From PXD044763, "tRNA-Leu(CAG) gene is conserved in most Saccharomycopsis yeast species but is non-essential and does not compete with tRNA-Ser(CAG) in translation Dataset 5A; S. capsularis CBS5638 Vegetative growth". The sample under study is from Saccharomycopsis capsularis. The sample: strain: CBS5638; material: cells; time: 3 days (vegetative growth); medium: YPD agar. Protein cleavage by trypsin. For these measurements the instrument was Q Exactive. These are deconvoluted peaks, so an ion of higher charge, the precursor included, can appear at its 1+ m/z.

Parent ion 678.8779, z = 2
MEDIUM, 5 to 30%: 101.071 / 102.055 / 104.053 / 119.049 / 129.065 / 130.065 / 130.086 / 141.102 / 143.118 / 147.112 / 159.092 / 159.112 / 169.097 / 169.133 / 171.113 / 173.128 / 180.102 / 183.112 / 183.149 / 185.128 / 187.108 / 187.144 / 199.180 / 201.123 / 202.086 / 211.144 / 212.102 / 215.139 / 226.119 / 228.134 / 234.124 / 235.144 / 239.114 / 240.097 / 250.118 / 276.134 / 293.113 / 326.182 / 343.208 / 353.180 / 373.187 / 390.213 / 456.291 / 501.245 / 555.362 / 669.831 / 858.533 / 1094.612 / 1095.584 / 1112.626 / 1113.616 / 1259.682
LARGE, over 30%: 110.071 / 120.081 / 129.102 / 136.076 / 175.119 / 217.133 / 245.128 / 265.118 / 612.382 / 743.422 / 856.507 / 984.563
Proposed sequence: PFQQLMGVLPAR - secure, 99%
Elemental formula: C62H101N17O15S
Share of listed intensity explained: 54%
Cleavages seen: 10 of 11
Order not fixed by the main ion series: P10-A11
Peak labels:
  743.422 y7
  120.081 immonium F
  217.133 a2
  612.382 y6
  245.128 b2
  856.507 y8
  984.563 y9
  175.119 y1
  343.208 y3
  373.187 b3
  101.071 immonium Q
  501.245 b4
  1112.626 y10
  456.291 y4
  326.182 y3-17
  183.149 int. LP-28
  104.053 immonium M
  276.134 int. FQ
  141.102 int. PA-28
  169.097 int. PA
  555.362 y5
  211.144 int. LP
  1259.682 y11